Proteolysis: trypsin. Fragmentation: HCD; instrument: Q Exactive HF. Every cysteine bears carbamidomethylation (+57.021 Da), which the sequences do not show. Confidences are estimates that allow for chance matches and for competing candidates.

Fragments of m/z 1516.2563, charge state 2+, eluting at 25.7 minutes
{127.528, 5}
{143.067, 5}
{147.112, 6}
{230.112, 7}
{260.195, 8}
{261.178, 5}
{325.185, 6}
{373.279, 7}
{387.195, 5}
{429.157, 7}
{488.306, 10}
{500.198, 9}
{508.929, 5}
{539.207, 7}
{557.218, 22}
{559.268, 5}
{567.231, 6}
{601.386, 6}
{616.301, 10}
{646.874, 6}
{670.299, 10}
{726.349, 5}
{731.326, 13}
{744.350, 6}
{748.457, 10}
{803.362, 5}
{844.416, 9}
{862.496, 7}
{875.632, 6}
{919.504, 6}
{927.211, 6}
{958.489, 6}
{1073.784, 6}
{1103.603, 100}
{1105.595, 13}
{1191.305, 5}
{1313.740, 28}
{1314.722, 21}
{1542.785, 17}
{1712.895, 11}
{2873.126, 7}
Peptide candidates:
1. QTTDAGLGQSTCVGIGGDPIPGSNFIDILK: highly likely
Elemental formula: C130H211N35O46S
Error: +0.4 ppm
Backbone bonds with an ion: 11 of 29
Measured neutral mass: 3030.498 Da
Stretches of unproven order: Q1-T2, T3-G8, Q9-D18, P19-I20, P21-S23
Peak annotations:
147.112 → y1
230.112 → b2
260.195 → y2
373.279 → y3
429.157 → b4-NH3
488.306 → y4
500.198 → b5-NH3
557.218 → b6-NH3
601.386 → y5
616.301 → internal-PGSNFI
670.299 → b7-NH3
744.350 → b8
748.457 → y6
862.496 → y7
1103.603 → y10
1313.740 → y12